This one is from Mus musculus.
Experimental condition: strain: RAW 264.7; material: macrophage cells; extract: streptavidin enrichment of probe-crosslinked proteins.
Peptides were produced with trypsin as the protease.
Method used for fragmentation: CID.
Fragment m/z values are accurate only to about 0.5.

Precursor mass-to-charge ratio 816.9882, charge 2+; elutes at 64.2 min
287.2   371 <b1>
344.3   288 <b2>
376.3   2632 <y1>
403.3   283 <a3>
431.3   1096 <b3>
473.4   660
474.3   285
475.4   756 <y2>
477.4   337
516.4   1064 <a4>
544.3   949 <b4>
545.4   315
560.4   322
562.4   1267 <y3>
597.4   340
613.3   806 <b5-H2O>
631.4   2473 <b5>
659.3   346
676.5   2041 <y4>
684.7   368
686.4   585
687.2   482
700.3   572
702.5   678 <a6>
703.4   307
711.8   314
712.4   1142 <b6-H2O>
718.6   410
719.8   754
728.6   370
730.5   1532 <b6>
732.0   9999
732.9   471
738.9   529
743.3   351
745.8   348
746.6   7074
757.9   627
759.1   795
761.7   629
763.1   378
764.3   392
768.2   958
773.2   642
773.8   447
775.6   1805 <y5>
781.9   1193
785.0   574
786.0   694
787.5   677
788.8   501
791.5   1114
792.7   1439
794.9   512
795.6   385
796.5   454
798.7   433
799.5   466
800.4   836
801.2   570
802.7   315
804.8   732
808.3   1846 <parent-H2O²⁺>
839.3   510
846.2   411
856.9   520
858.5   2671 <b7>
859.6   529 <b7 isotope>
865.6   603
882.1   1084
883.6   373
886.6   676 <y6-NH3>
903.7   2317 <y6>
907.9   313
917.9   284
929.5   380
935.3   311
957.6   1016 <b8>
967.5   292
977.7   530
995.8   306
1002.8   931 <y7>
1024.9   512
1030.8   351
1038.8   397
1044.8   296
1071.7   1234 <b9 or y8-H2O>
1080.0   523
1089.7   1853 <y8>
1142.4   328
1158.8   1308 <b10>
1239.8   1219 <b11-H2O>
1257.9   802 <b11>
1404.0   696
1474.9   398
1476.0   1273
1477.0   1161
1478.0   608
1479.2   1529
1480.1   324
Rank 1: (tmt)-GGSISVQVNSVK(tmt) [0.99]
Modifications: a TMT 6/10/11-plex tag on the N-terminus and a TMT 6/10/11-plex tag on K12; Chemical formula: C65[13C]8H127N17[15N]2O22; Calculated monoisotopic mass: 1631.9612 Da; Mass error: +0.4 ppm; Bonds covered: 11 of 11; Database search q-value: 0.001; Stretches of unproven order: none